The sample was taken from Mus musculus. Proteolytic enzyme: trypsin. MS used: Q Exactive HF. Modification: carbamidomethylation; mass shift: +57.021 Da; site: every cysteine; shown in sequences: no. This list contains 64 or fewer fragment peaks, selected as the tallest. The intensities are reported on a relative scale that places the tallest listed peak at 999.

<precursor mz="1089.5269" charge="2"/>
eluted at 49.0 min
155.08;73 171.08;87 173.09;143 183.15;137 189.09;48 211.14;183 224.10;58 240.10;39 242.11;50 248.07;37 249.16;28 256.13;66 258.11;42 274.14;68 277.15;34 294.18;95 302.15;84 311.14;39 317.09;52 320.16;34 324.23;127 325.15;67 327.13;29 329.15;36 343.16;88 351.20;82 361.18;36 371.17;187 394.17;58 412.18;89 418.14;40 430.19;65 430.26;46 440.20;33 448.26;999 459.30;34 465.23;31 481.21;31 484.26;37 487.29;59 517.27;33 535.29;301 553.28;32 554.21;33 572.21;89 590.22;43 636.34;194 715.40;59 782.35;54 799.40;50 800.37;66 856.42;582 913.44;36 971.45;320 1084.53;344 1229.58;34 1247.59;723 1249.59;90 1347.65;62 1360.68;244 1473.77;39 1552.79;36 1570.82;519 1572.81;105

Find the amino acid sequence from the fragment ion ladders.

At charge 2+, a precursor m/z of 1089.5269 gives a neutral mass of 2177.039 Da.

y series, reading in from the C-terminus, initial value water plus a proton (19.018):
y2 294.18: +275.16 = a gap that could be F + K
y3 351.20: +57.02 = G
y4 448.26: +97.06 = P
y5 535.29: +87.03 = S
y6 636.34: +101.05 = T
y7 799.40: +163.06 = Y
y8 856.42: +57.02 = G
y9 971.45: +115.03 = D
y10 1084.53: +113.08 = L/I
y11 1247.59: +163.06 = Y
y12 1360.68: +113.09 = L/I
y13 1473.77: +113.09 = L/I
y14 1570.82: +97.05 = P
Intact peptide (MH+) less the final y ion: 607.23 = a gap of unknown composition

b series read N-terminus first; origin at a proton (1.007):
b2 173.09: +172.08 = a gap that could be A + T
b3 274.14: +101.05 = T

The complement of y 1570.82 lies 334.09 from b 274.14: a gap of unknown composition

These steps get as far as [172.08]T[334.09]PLLYLDGYTSPG[275.16], leaving the gaps open. Any L could be I.

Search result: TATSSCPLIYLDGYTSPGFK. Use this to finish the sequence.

172.08: TA, 172.085 by calculation
334.09: SSC[Carbamidomethyl], 334.095 by calculation
275.16: FK, 275.163 by calculation
The peptide's calculated mass is 2177.035 Da.

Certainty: 99%
Ion assignments: 155.08 [b2-H2O], 171.08 [int TS-H2O], 173.09 [b2], 183.15 [int PL-CO], 189.09 [int TS], 211.14 [int PL], 242.11 [int SPG], 248.07 [int SC], 256.13 [b3-H2O], 274.14 [b3], 277.15 [y2-NH3], 294.18 [y2], 302.15 [int PGF], 324.23 [int PLI], 343.16 [b4-H2O], 351.20 [y3], 371.17 [int CPL], 448.26 [y4], 484.26 [int CPLI], 487.29 [int PLIY], 517.27 [y5-H2O], 535.29 [y5], 590.22 [b6-H2O], 636.34 [y6], 715.40 [int PLIYLD], 799.40 [y7], 856.42 [y8], 913.44 [b9-H2O], 971.45 [y9], 1084.53 [y10], 1229.58 [y11-H2O], 1247.59 [y11], 1360.68 [y12], 1473.77 [y13], 1570.82 [y14]